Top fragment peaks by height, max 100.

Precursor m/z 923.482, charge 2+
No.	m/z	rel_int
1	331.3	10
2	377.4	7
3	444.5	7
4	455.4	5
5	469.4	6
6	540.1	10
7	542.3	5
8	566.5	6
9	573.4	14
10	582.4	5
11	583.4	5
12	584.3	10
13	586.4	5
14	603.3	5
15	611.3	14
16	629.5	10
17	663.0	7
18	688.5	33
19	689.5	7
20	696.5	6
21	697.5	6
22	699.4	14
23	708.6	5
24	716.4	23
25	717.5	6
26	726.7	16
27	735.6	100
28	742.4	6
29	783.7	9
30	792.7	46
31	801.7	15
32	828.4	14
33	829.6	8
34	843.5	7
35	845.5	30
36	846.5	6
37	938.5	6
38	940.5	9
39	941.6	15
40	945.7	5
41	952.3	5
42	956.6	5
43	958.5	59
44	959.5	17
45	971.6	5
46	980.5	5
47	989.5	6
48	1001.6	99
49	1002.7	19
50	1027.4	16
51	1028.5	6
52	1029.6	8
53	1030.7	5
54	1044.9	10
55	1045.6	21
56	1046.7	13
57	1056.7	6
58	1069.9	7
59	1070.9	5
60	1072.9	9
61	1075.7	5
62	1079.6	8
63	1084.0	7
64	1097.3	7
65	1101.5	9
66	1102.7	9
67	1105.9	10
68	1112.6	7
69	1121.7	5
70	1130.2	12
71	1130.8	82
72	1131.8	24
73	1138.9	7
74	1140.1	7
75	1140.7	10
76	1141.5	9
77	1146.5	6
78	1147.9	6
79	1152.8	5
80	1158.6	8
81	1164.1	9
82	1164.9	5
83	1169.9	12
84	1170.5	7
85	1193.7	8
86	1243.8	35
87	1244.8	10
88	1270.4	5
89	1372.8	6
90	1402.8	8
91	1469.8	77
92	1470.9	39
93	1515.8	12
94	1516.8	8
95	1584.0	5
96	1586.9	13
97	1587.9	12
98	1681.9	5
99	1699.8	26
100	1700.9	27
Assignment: DFNPELEISLDELAIK
Match confidence: 99%
Also possible: none
Modified residues: none; Chemical formula: C83H132N18O29; Theoretical neutral mass: 1844.9408 Da; Share of listed intensity explained: 73%; Bonds covered: 14 of 15; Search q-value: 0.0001; Source protein: Uncharacterized protein (B9G79_01245, A0A1Z3N484); Residues: 136-151
Interpreted peaks:
- 331.3: y3
- 377.4: b3
- 444.5: y4
- 573.4: y5
- 586.4: b5-NH3
- 603.3: b5
- 688.5: y6
- 689.5: y6 13C
- 699.4: b6-NH3
- 716.4: b6
- 717.5: b6 13C
- 726.7: y13-H2O++
- 735.6: y13++
- 792.7: y14++
- 801.7: y7
- 828.4: b7-NH3
- 829.6: b7-NH3 13C
- 845.5: b7
- 846.5: b7 13C
- 940.5: b8-H2O
- 941.6: b8-NH3
- 958.5: b8
- 959.5: b8 13C
- 1001.6: y9
- 1002.7: y9 13C
- 1045.6: b9
- 1046.7: b9 13C
- 1112.6: y10-H2O
- 1130.8: y10
- 1131.8: y10 13C
- 1140.7: b10-H2O
- 1141.5: b10-H2O 13C
- 1158.6: b10
- 1243.8: y11
- 1244.8: y11 13C
- 1372.8: y12
- 1402.8: b12
- 1469.8: y13
- 1470.9: y13 13C
- 1515.8: b13
- 1516.8: b13 13C
- 1584.0: y14
- 1586.9: b14
- 1587.9: b14 13C
- 1681.9: b15-H2O
- 1699.8: b15
- 1700.9: b15 13C

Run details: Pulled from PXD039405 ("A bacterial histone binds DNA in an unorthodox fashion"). The sample: organism: Bdellovibrio bacteriovorus; material: cells; extract: sucrose gradient top fraction (soluble cytosolic proteins); method: LTQ Orbitrap Velos, CID, 120 min stepped gradient. Proteins were proteolysed with trypsin. Fragmentation mode: CID. Fragment masses are of low resolution, good to about 0.5 m/z.